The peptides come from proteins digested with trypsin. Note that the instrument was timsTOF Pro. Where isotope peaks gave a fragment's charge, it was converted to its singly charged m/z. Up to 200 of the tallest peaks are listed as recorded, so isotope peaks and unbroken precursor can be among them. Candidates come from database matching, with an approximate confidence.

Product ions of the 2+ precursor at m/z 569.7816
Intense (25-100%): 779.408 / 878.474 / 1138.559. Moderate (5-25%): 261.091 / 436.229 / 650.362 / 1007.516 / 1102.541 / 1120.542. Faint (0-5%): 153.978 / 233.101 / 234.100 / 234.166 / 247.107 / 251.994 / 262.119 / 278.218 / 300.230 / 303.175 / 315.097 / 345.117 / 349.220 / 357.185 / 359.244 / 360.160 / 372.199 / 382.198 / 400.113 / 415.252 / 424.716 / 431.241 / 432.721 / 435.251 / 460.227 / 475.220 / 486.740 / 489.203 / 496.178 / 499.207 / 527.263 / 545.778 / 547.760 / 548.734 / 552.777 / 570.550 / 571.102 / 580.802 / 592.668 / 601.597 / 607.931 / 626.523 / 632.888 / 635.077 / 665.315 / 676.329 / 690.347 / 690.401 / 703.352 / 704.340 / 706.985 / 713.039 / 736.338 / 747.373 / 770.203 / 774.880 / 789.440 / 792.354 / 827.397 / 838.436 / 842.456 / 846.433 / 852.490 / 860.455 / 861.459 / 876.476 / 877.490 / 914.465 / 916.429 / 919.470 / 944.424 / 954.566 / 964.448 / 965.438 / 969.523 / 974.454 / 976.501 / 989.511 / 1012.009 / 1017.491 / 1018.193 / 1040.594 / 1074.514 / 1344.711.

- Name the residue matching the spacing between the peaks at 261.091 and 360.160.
  Observed difference: 99.069. Matching residue: valine (V). Residue mass: 99.068.

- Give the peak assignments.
  y_3 (436.229); y_4 (650.362); y_5 (779.408); y_6 (878.474); y_7 (1007.516); b_2 (261.091); b_3 (360.160); b_4 (489.203); b_7 (964.448); y_6-H2O (860.455); y_7-H2O (989.511); prec (1138.559); int. FN (262.119)

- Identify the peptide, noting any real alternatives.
  MEVEK(+86.04)FNR
Probability: 90%
Alternatives: n/a